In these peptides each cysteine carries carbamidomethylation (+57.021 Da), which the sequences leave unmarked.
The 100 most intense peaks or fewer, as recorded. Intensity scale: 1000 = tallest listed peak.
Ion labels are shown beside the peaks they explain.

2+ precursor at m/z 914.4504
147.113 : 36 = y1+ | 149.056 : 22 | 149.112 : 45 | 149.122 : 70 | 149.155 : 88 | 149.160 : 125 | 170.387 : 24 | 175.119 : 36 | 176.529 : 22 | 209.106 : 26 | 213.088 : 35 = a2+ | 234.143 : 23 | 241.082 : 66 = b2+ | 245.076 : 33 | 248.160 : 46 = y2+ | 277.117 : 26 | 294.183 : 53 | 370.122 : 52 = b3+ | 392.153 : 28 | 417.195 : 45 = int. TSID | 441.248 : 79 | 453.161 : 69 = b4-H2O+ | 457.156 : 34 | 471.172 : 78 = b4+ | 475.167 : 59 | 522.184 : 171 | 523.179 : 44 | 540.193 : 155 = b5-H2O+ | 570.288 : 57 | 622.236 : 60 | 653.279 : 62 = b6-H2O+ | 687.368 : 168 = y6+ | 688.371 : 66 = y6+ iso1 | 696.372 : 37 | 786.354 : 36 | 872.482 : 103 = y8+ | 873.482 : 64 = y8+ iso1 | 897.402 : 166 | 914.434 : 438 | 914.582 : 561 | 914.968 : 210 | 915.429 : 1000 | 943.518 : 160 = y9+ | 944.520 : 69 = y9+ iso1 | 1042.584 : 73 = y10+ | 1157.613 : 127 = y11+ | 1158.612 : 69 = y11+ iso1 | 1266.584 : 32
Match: (pyro)-EEETSIDVAGKPNEVTK
Estimated probability: 0.75
Next best: n/a
Precursor neutral mass: 1826.886 Da

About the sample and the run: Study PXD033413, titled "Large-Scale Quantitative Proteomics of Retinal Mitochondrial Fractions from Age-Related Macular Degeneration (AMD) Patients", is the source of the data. Taxon: Homo sapiens. The sample: material: retinal pigment epithelium, organelle-enriched fraction; clinical group: early AMD (Minnesota Grading System stage 2). The peptides come from proteins digested with trypsin. The instrument in this experiment was Orbitrap Fusion Lumos.